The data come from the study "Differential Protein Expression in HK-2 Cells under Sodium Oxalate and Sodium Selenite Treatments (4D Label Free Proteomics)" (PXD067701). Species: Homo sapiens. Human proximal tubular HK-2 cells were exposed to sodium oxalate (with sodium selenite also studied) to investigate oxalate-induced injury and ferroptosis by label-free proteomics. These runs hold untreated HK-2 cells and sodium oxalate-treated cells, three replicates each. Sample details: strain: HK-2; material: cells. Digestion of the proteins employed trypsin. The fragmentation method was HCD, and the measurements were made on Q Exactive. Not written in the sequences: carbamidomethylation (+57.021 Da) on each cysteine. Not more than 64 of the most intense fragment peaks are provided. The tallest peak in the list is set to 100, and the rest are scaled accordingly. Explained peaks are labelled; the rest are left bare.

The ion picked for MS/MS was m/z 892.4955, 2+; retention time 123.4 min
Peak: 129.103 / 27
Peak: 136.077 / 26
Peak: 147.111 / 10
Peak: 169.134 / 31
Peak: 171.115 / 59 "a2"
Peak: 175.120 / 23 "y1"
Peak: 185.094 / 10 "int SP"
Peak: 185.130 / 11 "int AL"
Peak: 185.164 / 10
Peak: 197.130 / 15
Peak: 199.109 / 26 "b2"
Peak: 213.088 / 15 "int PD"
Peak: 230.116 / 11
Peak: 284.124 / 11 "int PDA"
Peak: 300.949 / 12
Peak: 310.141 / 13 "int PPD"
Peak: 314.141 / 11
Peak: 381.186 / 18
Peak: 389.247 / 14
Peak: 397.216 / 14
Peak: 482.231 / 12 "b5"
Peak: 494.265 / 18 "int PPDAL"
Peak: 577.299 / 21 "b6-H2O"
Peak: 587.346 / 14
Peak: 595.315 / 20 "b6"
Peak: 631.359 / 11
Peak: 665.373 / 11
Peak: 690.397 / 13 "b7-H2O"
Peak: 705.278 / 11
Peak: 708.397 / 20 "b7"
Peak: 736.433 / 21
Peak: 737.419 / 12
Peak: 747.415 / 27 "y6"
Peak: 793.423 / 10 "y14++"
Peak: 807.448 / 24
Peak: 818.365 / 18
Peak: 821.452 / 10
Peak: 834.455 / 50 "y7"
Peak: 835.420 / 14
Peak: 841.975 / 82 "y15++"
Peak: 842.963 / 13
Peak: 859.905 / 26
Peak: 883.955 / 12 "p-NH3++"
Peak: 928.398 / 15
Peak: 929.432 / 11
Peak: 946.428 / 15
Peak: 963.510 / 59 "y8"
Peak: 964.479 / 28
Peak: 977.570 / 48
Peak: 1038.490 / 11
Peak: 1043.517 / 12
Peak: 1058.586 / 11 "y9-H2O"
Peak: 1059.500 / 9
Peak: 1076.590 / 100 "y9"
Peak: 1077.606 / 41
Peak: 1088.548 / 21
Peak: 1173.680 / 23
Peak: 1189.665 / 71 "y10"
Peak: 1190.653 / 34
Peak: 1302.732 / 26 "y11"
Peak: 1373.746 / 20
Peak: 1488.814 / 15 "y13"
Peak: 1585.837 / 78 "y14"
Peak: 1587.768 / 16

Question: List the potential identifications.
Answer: TPPDALILESPFTNIR 0.99

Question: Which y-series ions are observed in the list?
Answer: y1, y6, y7, y8, y9, y10, y11, y13, y14 and y15.

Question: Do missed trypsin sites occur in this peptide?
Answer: None were missed.

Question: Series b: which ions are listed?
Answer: b2, b5, b6 and b7.